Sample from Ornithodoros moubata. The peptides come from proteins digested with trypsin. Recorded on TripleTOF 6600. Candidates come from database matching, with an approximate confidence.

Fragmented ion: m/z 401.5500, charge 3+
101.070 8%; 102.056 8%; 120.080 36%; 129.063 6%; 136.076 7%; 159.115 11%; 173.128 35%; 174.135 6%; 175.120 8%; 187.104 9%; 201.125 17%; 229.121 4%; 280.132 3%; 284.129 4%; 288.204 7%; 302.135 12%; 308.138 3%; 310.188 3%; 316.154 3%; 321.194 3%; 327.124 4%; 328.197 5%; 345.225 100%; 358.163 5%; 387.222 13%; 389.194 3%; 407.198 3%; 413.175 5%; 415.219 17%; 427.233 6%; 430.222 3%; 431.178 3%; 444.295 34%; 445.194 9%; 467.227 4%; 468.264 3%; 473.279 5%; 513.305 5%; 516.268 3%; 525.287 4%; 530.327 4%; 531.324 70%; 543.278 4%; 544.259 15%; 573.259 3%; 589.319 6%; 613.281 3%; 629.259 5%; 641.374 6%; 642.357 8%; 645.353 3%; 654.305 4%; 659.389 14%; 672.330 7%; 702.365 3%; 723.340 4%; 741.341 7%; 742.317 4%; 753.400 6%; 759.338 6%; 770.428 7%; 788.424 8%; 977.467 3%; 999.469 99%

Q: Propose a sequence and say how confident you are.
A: {"VSDLEQSVGLR": "confident"}

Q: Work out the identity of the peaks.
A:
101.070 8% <Q immonium>; 102.056 8% <E immonium>; 120.080 36% <unassigned>; 129.063 6% <unassigned>; 136.076 7% <unassigned>; 159.115 11% <a2>; 173.128 35% <unassigned>; 174.135 6% <unassigned>; 175.120 8% <y1>; 187.104 9% <b2>; 201.125 17% <int(DL-28)>; 229.121 4% <int(DL)>; 280.132 3% <unassigned>; 284.129 4% <b3-18>; 288.204 7% <y2>; 302.135 12% <b3>; 308.138 3% <unassigned>; 310.188 3% <unassigned>; 316.154 3% <int(SDL)>; 321.194 3% <y6-18^2>; 327.124 4% <unassigned>; 328.197 5% <y3-17>; 345.225 100% <y3>; 358.163 5% <int(DLE)>; 387.222 13% <a4>; 389.194 3% <unassigned>; 407.198 3% <unassigned>; 413.175 5% <unassigned>; 415.219 17% <b4>; 427.233 6% <unassigned>; 430.222 3% <unassigned>; 431.178 3% <unassigned>; 444.295 34% <y4>; 445.194 9% <int(SDLE)>; 467.227 4% <unassigned>; 468.264 3% <unassigned>; 473.279 5% <unassigned>; 513.305 5% <y5-18>; 516.268 3% <a5>; 525.287 4% <unassigned>; 530.327 4% <unassigned>; 531.324 70% <y5>; 543.278 4% <y10-18^2>; 544.259 15% <b5>; 573.259 3% <unassigned>; 589.319 6% <unassigned>; 613.281 3% <unassigned>; 629.259 5% <unassigned>; 641.374 6% <y6-18>; 642.357 8% <y6-17>; 645.353 3% <unassigned>; 654.305 4% <b6-18>; 659.389 14% <y6>; 672.330 7% <b6>; 702.365 3% <unassigned>; 723.340 4% <unassigned>; 741.341 7% <b7-18>; 742.317 4% <b7-17>; 753.400 6% <unassigned>; 759.338 6% <b7>; 770.428 7% <y7-18>; 788.424 8% <y7>; 977.467 3% <unassigned>; 999.469 99% <unassigned>

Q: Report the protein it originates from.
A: Serpin-2 (A0A1Z5LA30), residues 328 to 338.

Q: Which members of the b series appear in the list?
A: b2, b3, b4, b5, b6 and b7.

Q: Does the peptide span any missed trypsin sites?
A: The peptide contains none.